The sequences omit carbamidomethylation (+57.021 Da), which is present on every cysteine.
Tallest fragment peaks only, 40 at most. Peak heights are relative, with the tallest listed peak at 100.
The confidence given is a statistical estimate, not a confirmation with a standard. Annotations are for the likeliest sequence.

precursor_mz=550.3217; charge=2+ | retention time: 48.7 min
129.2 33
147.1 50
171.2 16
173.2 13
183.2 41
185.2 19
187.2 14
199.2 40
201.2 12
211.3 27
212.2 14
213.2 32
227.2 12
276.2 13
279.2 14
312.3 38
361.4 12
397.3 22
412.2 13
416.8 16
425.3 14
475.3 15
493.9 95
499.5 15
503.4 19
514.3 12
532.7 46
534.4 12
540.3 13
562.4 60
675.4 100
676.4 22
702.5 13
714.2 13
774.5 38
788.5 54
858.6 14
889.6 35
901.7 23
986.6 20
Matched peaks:
| m/z | ion |
|---|---|
| 147.1 | y1 +K |
| 276.2 | y2 +E |
| 475.3 | y5 +GAA |
| 562.4 | y6 +S |
| 675.4 | y7 +I |
| 788.5 | y8 +I |
| 901.7 | y9 +L |
| 199.2 | b2 +TP |
| 312.3 | b3 +L |
| 425.3 | b4 +I |
| 129.2 | y1-H2O |
| 171.2 | a2 |
| 397.3 | a4 |
| 676.4 | y7 isotope |
Call: TPLIISGAAEK (confidence 99%)
Chemical formula: C49H86N12O16
Calculated monoisotopic mass: 1098.6285 Da
Explained intensity: 46%
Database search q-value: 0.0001
Source protein: Protein translocase subunit SecA (secA, Q9RWU0)
Position in protein: 222-232
Species: Deinococcus radiodurans
Observed mass: 1098.629 Da

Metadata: The enzyme used for digestion was trypsin. Precursor fragmentation: HCD. Fragment masses are of low resolution, good to about 0.5 m/z.